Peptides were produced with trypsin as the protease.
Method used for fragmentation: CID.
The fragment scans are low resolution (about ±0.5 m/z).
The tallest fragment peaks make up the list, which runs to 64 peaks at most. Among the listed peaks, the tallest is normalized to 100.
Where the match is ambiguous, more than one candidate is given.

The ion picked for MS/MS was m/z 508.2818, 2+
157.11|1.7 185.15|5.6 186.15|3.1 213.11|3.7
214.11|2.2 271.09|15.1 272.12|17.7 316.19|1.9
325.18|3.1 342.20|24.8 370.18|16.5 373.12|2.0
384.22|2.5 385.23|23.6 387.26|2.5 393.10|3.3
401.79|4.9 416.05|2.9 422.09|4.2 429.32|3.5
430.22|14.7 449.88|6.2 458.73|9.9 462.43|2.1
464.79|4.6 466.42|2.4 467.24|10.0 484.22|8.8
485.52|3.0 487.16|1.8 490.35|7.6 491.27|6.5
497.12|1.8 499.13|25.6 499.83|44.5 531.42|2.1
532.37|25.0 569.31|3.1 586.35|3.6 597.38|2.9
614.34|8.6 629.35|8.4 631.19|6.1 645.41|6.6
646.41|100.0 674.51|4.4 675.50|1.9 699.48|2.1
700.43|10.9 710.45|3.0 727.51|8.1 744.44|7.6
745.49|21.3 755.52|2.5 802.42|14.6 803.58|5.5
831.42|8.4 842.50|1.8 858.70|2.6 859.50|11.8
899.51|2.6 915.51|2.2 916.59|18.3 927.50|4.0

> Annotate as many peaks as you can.
y1 +R[+10.0083] 185.15 | y2 +S 272.12 | y3 +I 385.23 | y4 +F 532.37 | y5 +N 646.41 | y6 +V 745.49 | y7 +N 859.50 | y7++ 430.22 | y8 +G 916.59 | y8++ 458.73 | b2 +VG 157.11 | b3 +N 271.09 | b4 +V 370.18 | b5 +N 484.22 | b6 +F 631.19 | b7 +I 744.44 | b8 +S 831.42 | y5-NH3 629.35 | y7-NH3 842.50 | y8-NH3 899.51 | b5-NH3 467.24 | b6-NH3 614.34 | a4 342.20 | y6-H2O or b7-NH3 727.51 | prec-H2O++ 499.13

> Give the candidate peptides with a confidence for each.
VGNVNFISR[+10.0083] (0.99)

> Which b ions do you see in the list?
b2, b3, b4, b5, b6, b7 and b8.

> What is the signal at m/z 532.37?
You are looking at y4 at m/z 532.37, which corresponds to the last 4 residues (FISR), charge 1+.